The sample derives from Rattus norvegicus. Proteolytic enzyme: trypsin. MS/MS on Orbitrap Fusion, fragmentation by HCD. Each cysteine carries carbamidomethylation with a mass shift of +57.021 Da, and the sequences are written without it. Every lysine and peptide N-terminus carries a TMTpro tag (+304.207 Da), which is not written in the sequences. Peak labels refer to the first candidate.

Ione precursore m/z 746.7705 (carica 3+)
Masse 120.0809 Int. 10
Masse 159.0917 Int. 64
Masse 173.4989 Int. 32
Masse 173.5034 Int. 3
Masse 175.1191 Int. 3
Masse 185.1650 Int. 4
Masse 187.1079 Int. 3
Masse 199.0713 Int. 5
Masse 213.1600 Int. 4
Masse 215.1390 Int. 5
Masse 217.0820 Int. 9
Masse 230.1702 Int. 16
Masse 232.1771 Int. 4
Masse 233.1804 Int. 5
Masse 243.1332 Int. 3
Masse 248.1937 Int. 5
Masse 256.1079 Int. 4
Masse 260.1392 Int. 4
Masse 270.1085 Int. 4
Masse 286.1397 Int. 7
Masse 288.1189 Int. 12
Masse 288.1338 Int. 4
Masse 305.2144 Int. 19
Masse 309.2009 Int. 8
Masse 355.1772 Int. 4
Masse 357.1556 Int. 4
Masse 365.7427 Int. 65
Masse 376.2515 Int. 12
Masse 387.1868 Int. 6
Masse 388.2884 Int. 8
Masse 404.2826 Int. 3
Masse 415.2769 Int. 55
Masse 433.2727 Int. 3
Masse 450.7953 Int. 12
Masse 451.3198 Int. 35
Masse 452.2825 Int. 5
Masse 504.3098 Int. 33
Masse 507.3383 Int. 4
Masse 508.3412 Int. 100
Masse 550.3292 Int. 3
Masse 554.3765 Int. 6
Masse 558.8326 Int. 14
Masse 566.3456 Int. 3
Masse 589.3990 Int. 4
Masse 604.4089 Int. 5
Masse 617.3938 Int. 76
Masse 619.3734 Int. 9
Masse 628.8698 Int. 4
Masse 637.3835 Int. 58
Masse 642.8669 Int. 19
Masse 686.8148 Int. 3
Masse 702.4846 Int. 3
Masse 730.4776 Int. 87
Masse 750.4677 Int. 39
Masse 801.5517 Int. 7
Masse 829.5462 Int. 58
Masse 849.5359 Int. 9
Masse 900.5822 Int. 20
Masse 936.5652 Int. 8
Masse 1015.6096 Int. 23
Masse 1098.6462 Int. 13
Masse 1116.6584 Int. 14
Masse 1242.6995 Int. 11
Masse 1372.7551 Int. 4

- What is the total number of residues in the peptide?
  15 residues in total.

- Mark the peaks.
  159.0917	Imm-W
185.1650	int(LV-CO)
187.1079	int(SV)
199.0713	int(DT-H2O)
213.1600	int(LV)
215.1390	int(LE-CO)
217.0820	int(DT)
243.1332	int(LE)
260.1392	int(TW-CO)
270.1085	int(ADT-H2O)
286.1397	int(VAD)
288.1189	int(ADT)
288.1338	int(TW)
305.2144	tag ion
376.2515	b1
387.1868	int(VADT)
451.3198	y1
504.3098	b2
508.3412	y2
589.3990	a3
617.3938	b3
619.3734	y3-H2O
637.3835	y3
702.4846	a4
730.4776	b4
750.4677	y4
801.5517	a5
829.5462	b5
849.5359	y5
900.5822	b6
936.5652	y6
1015.6096	b7
1098.6462	b8-H2O
1116.6584	b8

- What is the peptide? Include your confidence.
  AQILVADTWSVLEGK
P(correct): 0.99

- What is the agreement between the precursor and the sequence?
  The computed m/z is 746.7712; the error is therefore -0.9 ppm.

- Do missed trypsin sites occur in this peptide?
  Count: 0.

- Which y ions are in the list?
  y1, y2, y3, y4, y5 and y6.

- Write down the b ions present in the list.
  b1, b2, b3, b4, b5, b6, b7 and b8.